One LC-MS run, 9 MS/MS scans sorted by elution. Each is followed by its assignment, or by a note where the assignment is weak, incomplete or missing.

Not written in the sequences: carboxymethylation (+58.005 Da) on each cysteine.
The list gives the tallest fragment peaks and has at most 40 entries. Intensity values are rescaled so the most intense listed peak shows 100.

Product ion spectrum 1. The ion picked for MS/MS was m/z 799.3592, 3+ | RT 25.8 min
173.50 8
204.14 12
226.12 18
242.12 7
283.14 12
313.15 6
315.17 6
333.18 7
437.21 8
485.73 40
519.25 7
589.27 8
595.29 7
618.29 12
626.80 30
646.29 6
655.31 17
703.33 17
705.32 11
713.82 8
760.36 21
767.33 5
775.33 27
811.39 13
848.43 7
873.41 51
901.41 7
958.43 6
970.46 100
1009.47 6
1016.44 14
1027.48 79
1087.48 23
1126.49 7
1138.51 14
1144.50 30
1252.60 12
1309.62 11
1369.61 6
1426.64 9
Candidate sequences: no confident match

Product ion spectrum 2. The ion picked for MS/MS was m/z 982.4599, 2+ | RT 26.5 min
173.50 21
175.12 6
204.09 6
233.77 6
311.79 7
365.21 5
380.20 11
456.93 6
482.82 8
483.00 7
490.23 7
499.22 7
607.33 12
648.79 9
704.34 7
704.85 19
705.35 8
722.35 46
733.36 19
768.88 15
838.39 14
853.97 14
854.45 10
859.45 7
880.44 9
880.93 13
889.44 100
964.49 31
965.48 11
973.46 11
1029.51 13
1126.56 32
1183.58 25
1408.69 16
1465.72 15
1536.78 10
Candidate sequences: {"GEP[Oxidation]GAAGPQGPP[Oxidation]GPSGEEGKR": "35%"}
Ions assigned: y19^2 = 889.44; y11 = 1126.56; y12 = 1183.58; y14^2 = 704.85; y15^2 = 733.36; y14 = 1408.69; y16^2 = 768.88; y15 = 1465.72; y10 = 1029.51; prec-18^2 = 973.46; PQGP internal = 380.20; y19-18^2 = 880.44; b6 = 499.22; y1 = 175.12

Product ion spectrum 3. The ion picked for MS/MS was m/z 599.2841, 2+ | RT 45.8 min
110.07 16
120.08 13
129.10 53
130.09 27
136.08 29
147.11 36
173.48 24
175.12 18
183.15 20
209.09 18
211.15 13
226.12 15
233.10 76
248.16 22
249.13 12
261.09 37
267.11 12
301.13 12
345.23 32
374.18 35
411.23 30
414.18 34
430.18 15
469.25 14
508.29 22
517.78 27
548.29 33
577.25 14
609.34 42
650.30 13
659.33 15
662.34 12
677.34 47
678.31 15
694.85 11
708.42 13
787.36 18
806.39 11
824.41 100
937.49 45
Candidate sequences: {"M[Dioxidation]PLFEHYTK": "90%"}
Calculated monoisotopic mass: 1196.5536 Da; Error: +0.0 ppm; Bond coverage: 8 of 8
Ions assigned: y6 = 824.41; a2 = 233.10; y1-18 = 129.10; y5 = 677.34; y7 = 937.49; b2 = 261.09; y1 = 147.11; b3 = 374.18; FEH internal = 414.18; y4 = 548.29; y3 = 411.23; imm Y = 136.08; y8^2 = 517.78; y1-17 = 130.09; y2 = 248.16; PL-28 internal = 183.15; imm H = 110.07; EHY internal = 430.18; y5-18 = 659.33; y7^2 = 469.25; b5 = 650.30; PL internal = 211.15; imm F = 120.08; EH internal = 267.11; HY internal = 301.13; y6-18 = 806.39

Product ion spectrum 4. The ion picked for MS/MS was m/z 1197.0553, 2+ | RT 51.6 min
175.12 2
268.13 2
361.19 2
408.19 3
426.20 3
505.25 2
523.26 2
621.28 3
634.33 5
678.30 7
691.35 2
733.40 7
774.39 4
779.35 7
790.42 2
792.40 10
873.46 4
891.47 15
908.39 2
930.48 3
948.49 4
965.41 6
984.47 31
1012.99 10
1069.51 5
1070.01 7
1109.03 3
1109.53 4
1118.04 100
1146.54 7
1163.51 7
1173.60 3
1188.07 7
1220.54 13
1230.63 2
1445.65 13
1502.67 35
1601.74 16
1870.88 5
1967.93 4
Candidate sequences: {"TGPP[Oxidation]GPP[Oxidation]GVVGPQGPTGETGP[Oxidation]M[Oxidation]GER": "75%"}
Ions assigned: y23^2 = 1118.04; y15 = 1502.67; y20^2 = 984.47; y16 = 1601.74; b10 = 891.47; y12 = 1220.54; y14 = 1445.65; b9 = 792.40; y21^2 = 1012.99; y6 = 678.30; y22^2 isotope = 1070.01; y11 = 1163.51; y24^2 = 1146.54; prec-18^2 = 1188.07; y7 = 779.35; y9 = 965.41; y22^2 = 1069.51; y19 = 1870.88; b10-18 = 873.46; y23-17^2 = 1109.53; y20 = 1967.93; b9-18 = 774.39; b11 = 948.49; y5 = 621.28; b13 = 1173.60; b11-18 = 930.48; b5 = 426.20; y23-18^2 = 1109.03; b5-18 = 408.19; y8 = 908.39; GPP[Oxidation] internal = 268.13; b14 = 1230.63; b6 = 523.26; b6-18 = 505.25; y1 = 175.12; y3 = 361.19

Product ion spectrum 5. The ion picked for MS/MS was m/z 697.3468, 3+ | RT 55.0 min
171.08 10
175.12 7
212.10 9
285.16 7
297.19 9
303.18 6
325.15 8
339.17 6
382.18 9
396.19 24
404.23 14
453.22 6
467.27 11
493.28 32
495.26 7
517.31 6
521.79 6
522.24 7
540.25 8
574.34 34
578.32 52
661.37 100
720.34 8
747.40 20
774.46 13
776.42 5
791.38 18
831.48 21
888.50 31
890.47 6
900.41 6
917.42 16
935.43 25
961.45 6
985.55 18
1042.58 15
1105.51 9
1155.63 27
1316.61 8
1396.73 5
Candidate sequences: {"GSP[Oxidation]GPQGPP[Oxidation]GAP[Oxidation]GPGGISGITGAR": "70%"}
Ions assigned: y7 = 661.37; y13^2 = 578.32; y6 = 574.34; y11^2 = 493.28; y10 = 888.50; y13 = 1155.63; b11 = 935.43; P[Oxidation]GPQ internal = 396.19; y9 = 831.48; y17^2 = 747.40; y11 = 985.55; b11-18 = 917.42; y12 = 1042.58; y4 = 404.23; y8 = 774.46; P[Oxidation]G internal = 171.08; b13 = 1105.51; GPG internal = 212.10; P[Oxidation]GPGG internal = 382.18; b16 = 1316.61; b6 = 540.25; GPP[Oxidation]G internal = 325.15; P[Oxidation]GPGGI internal = 495.26; b6-18 = 522.24; y1 = 175.12; P[Oxidation]GPQG internal = 453.22; y3 = 303.18; y12^2 = 521.79; PP[Oxidation]GA internal = 339.17; y5 = 517.31; y16 = 1396.73

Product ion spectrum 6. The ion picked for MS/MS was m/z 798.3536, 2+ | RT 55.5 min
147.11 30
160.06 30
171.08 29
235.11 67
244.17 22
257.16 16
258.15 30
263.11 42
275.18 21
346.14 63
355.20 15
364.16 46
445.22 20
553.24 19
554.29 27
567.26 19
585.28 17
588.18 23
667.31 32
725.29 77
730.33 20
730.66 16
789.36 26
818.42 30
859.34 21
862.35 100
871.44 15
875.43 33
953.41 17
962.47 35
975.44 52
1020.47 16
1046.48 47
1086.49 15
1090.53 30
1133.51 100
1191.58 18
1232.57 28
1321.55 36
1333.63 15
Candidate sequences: {"DFTVSALHGDM[Dioxidation]DQK": "85%"}
Calculated monoisotopic mass: 1594.6933 Da; Error: -0.4 ppm; Bond coverage: 10 of 13
Ions assigned: y7 = 862.35; y10 = 1133.51; y6 = 725.29; a2 = 235.11; b3-18 = 346.14; y8 = 975.44; y9 = 1046.48; b3 = 364.16; b2 = 263.11; b12 = 1321.55; y12^2 = 667.31; y1 = 147.11; y2-17 = 258.15; y11 = 1232.57; prec-18^2 = 789.36; y2 = 275.18; b4-18 = 445.22; y4 = 553.24; y10^2 = 567.26; y2-18 = 257.16; y12 = 1333.63; b8 = 871.44

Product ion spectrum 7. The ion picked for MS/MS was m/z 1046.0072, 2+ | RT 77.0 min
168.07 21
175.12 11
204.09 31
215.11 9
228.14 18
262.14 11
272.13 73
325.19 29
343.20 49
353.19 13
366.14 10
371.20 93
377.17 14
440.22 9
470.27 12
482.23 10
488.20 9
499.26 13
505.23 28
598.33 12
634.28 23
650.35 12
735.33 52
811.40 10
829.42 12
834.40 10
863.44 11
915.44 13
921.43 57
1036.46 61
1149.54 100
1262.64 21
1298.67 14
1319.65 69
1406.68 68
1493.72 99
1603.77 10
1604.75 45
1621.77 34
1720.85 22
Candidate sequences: {"VDGVVQSSGILDSVTEQDS[Formyl]K": "90%"}
Calculated monoisotopic mass: 2090.0015 Da; Error: -0.8 ppm; Bond coverage: 17 of 19
Ions assigned: y10 = 1149.54; y14 = 1493.72; b4 = 371.20; b3 = 272.13; y12 = 1319.65; y13 = 1406.68; y9 = 1036.46; y8 = 921.43; y6 = 735.33; a4 = 343.20; y15-17 = 1604.75; y15 = 1621.77; y4 = 505.23; y5 = 634.28; y16 = 1720.85; y11 = 1262.64; VQ internal = 228.14; y3 = 377.17; b4-18 = 353.19; b5 = 470.27; b6 = 598.33; b9 = 829.42; y2 = 262.14; y15-18 = 1603.77; y7 = 834.40; b9-18 = 811.40; y4-17 = 488.20; b2 = 215.11

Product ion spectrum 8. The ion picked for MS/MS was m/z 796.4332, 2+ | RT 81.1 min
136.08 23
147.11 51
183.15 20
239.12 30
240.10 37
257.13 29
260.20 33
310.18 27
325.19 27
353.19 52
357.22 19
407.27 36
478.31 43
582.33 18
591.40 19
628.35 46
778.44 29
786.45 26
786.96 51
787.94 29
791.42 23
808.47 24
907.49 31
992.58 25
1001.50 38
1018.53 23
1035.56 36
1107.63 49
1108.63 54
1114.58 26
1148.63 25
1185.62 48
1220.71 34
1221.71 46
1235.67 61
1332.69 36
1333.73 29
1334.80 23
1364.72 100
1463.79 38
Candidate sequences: unidentified

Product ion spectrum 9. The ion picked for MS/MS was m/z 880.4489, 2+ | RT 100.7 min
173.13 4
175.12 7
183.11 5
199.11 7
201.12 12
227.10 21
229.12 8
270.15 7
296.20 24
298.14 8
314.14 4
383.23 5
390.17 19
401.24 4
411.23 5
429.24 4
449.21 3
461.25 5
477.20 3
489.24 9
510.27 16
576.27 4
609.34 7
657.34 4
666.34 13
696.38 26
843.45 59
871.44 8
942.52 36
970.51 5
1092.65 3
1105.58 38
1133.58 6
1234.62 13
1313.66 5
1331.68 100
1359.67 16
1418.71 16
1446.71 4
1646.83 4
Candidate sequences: {"ISLS[Formyl]PEYVFSVSTFR": "90%"}
Calculated monoisotopic mass: 1758.8829 Da; Error: +0.2 ppm; Bond coverage: 12 of 14
Ions assigned: y11 = 1331.68; y7 = 843.45; y9 = 1105.58; y8 = 942.52; y6 = 696.38; b3-18 = 296.20; PE internal = 227.10; PEY internal = 390.17; y4 = 510.27; y11^2 = 666.34; y10 = 1234.62; b2 = 201.12; PEYV internal = 489.24; LS[Formyl] internal = 229.12; y1 = 175.12; y5 = 609.34; PE-28 internal = 199.11; b2-18 = 183.11; y11-18 = 1313.66; b4-18 = 411.23; b4 = 429.24; y14 = 1646.83; a2 = 173.13; a4 = 401.24; y12 = 1446.71; y11-18^2 = 657.34

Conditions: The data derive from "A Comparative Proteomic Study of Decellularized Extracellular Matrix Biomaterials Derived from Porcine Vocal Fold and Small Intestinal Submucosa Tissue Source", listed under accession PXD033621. Sample: Sus scrofa. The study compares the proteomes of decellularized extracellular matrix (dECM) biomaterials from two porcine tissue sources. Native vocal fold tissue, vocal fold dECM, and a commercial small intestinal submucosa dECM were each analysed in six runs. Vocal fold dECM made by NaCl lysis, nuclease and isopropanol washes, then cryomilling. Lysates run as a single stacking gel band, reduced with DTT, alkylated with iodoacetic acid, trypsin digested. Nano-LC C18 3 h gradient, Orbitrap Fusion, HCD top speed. Experimental condition: material: small intestinal submucosa; treatment: decellularized (commercial). The enzyme used for digestion was trypsin. The peptides were measured on Orbitrap Fusion.